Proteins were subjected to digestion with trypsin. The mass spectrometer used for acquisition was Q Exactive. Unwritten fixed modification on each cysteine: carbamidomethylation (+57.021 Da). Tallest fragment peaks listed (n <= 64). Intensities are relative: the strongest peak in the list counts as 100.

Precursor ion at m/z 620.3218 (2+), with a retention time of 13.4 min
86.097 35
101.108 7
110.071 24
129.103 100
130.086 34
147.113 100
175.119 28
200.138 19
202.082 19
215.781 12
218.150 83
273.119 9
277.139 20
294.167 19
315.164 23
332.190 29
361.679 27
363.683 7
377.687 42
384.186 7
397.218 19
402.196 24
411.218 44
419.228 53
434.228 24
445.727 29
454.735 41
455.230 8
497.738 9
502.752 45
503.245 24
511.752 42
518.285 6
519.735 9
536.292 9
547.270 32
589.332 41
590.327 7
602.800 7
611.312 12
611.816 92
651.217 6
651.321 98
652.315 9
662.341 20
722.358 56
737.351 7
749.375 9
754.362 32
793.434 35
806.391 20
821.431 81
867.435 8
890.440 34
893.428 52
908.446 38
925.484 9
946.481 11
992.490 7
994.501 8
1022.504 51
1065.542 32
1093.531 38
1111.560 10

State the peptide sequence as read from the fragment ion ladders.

The precursor at m/z 620.3218 with charge 2+ has a neutral mass of 1238.629 Da.

Here is the y series, read from the C-terminus and starting from water plus a proton (19.018):
y1 147.113: +128.095 = K
y2 218.150: +71.037 = A
y3 332.190: +114.040 = N
y4 419.228: +87.038 = S
y5 518.285: +99.057 = V
y6 589.332: +71.047 = A
y(n) 946.481: +357.149 = an unresolved gap
Last y ion to whole peptide (MH+): 293.16 = a gap consistent with H + R

b ladder as read from the N-terminus, with a proton (1.007) as the base:
b2 294.167: +293.160 = a gap consistent with H + R
b4 536.292: +242.125 = a gap consistent with E + L/I, or K + N
b5 651.321: +115.029 = D
b6 722.358: +71.037 = A
b7 821.431: +99.073 = V
b8 908.446: +87.015 = S
b9 1022.504: +114.058 = N
b10 1093.531: +71.027 = A
Remaining mass between the last b ion and MH+ - H2O: 128.09 = K

From these steps alone: [gap 293.160][gap 242.125]DAVSNAK.

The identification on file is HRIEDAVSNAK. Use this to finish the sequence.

293.160 = HR (calculated 293.160)
242.125 = IE (calculated 242.127)
The peptide's calculated mass is 1238.637 Da.

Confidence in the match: very likely
Peak annotations:
147.11 y1
218.15 y2
332.19 y3
419.23 y4
518.29 y5
589.33 y6
946.48 y9
294.17 b2
536.29 b4
651.32 b5
722.36 b6
361.68 b6++
821.43 b7
411.22 b7++
908.45 b8
454.74 b8++
1022.50 b9
511.75 b9++
1093.53 b10
547.27 b10++
129.10 y1-H2O
130.09 y1-NH3
200.14 y2-H2O
315.16 y3-NH3
402.20 y4-NH3
277.14 b2-NH3
890.44 b8-H2O
445.73 b8-H2O++
502.75 b9-H2O++
503.25 b9-NH3++
793.43 a7
994.50 a9
1065.54 a10
611.31 parent-H2O++
611.82 parent-NH3++
202.08 int. SN
273.12 int. SNA
86.10 imm. L/I
101.11 imm. K
110.07 imm. H